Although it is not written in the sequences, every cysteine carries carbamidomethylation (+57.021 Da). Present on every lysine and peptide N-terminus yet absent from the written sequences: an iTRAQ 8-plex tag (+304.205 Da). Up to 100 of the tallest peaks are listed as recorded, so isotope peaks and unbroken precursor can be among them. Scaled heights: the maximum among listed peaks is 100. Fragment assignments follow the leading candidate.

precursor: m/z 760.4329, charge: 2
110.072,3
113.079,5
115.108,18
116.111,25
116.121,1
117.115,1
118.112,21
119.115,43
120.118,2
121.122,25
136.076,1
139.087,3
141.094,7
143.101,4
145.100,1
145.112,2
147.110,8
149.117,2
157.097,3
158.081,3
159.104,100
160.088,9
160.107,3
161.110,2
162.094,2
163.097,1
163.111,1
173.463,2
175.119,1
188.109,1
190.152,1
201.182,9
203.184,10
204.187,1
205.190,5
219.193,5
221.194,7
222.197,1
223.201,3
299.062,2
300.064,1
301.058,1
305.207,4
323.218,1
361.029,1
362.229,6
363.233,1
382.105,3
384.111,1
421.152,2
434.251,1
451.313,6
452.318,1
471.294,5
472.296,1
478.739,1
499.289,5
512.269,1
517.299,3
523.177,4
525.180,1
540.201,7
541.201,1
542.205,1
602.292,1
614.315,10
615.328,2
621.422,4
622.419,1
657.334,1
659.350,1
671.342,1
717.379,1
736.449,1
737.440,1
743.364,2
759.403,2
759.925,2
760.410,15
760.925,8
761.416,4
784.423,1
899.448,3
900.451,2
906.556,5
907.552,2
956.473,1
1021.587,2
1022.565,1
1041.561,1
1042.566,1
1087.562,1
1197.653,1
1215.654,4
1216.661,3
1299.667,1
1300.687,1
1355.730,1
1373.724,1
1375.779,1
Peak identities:
ion	m/z
imm(H)	110.072
reporter ion	115.108
reporter ion	116.111
reporter ion	116.121
reporter ion	117.115
reporter ion	118.112
reporter ion	119.115
reporter ion	120.118
reporter ion	121.122
b1	362.229
b1 isotope	363.233
y1	451.313
y1 isotope	452.318
a2	471.294
a2 isotope	472.296
b7++	478.739
b2	499.289
b3	614.315
y3	621.422
y3 isotope	622.419
b4	671.342
y4	736.449
b5	784.423
b6	899.448
b6 isotope	900.451
y6	906.556
y6 isotope	907.552
b7	956.473
y7	1021.587
Assignment: GHN[Deamidated]GLDGLK (confident, 99%)
Chemical formula: C52[13C]14H110N18[15N]2O20 | Precursor mass error: -6.8 ppm | Cleavages seen: 8 of 8 | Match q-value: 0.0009 | Protein match: Alpha2 chain of type I collagen (COL1A2, A0A1S7J1Y9) | Position in protein: 181-189 | Species: Sus scrofa | Observed mass: 1518.851 Da | Stretches of unproven order: none

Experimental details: Source species: Sus scrofa domesticus. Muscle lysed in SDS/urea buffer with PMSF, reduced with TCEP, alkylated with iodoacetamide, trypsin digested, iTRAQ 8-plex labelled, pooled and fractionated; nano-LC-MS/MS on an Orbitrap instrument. The sample: run type: fraction series; strain: Duroc x Landrace x Large White crossbred; material: longissimus dorsi skeletal muscle; multiplexed diets: control (1.31% lysine), lysine deficiency (0.83% lysine), lysine rescue, pooled reference; fraction: 8. Enzymatic digestion was performed using trypsin. Acquisition details: instrument Orbitrap Fusion, fragmentation HCD.